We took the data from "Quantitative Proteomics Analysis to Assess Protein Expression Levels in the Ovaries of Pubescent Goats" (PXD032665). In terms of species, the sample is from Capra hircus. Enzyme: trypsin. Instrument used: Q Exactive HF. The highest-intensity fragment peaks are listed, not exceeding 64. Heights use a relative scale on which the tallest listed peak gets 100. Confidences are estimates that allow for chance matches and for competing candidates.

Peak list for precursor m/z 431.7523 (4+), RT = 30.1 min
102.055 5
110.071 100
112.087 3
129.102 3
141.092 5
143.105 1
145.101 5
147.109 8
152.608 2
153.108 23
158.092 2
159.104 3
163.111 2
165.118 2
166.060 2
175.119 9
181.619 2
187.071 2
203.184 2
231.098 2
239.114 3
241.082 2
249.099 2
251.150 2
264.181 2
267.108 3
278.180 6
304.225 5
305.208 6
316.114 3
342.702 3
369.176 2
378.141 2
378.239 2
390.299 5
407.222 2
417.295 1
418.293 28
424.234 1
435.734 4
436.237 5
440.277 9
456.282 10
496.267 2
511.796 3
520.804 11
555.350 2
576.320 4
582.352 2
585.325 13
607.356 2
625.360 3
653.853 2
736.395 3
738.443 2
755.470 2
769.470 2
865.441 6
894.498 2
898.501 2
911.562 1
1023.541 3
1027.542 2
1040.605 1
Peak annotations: none made
Suggested sequence: unidentified